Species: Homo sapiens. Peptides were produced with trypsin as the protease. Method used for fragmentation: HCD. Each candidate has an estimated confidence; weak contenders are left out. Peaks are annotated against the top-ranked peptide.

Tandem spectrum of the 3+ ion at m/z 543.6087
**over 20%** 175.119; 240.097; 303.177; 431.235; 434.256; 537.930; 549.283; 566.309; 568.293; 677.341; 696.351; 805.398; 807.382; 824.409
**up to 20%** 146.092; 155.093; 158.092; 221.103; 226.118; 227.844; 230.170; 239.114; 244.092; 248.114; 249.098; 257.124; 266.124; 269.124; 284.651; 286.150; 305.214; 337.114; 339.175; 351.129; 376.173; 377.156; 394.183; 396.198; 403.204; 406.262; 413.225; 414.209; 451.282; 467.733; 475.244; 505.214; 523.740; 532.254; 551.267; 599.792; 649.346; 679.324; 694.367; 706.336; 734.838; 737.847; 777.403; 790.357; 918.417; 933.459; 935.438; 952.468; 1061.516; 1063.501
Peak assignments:
158.092: y1-NH3
175.119: y1
244.092: DQ internal
257.124: QQ internal
266.124: QH internal
284.651: y4²⁺
286.150: y2-NH3
303.177: y2
305.214: intact tag
394.183: QQH internal
406.262: a1
413.225: y3-H2O
414.209: y3-NH3
431.235: y3
434.256: b1
532.254: y8-NH3²⁺
537.930: precursor-NH3³⁺
549.283: b2
551.267: y4-NH3
568.293: y4
599.792: b7²⁺
649.346: a3
677.341: b3
679.324: y5-NH3
696.351: y5
777.403: a4
805.398: b4
807.382: y6-NH3
824.409: y6
933.459: b5
935.438: y7-NH3
952.468: y7
1061.516: b6
1063.501: y8-NH3
Peptide candidates:
* [TMTpro]-EDQQQQHQQR, very strong, 99%
PTMs: a TMTpro tag on the N-terminus | Elemental formula: C59[13C]7H106N22[15N]2O24 | Theoretical neutral mass: 1627.7987 Da | Precursor mass error: +3.4 ppm | Cleavages seen: 9 of 9 | Source protein: Double-strand-break repair protein rad21 homolog (RAD21, O60216) | Location: 428-437